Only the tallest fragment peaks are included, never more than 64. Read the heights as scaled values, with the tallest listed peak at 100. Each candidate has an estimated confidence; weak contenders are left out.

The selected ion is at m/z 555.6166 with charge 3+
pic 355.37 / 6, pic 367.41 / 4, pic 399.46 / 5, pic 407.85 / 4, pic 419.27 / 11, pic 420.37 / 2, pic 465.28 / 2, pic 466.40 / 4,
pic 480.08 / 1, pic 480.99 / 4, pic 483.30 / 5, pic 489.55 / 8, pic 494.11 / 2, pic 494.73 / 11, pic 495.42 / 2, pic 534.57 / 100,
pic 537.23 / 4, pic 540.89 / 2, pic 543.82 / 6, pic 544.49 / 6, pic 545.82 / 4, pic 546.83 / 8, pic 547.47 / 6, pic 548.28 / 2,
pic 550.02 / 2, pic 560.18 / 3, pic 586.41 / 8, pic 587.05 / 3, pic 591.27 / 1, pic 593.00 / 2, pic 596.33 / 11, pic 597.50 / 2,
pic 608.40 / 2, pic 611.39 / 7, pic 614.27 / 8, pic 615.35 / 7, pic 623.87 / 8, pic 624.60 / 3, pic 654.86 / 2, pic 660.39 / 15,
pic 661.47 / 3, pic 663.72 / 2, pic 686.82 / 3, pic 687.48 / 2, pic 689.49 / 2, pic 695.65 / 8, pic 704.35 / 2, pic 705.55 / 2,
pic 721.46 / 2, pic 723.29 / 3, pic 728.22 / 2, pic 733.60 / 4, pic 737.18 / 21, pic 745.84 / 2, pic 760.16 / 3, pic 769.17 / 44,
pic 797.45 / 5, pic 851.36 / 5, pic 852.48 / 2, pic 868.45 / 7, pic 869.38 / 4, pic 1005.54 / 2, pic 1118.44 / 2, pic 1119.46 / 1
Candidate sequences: {"KFW(diox)NIFHLQPM(ox)R": 0.40, "KFW(diox)NLFHLQPM(ox)R": 0.40, "KFW(diox)NIFHLQP(ox)MR": 0.05}
Fragment annotation, taking the likeliest candidate: 399.46 y6++, 419.27 y3, 420.37 y3 isotope, 494.73 b7-NH3++ or b7-H2O++, 586.41 y9++, 608.40 b4, 623.87 b9++, 660.39 y5, 661.47 y5 isotope, 737.18 b11-H2O++, 769.17 y11++, 797.45 y6, 868.45 b6, 869.38 b6 isotope, 1005.54 b7

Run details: Sampled organism(s): Arabidopsis thaliana. Recorded for this sample: material: recombinant phototropin2 protein. Protein cleavage by trypsin. Measurements were performed with LTQ Orbitrap as the instrument. Expect fragment mass errors of up to 0.5 m/z.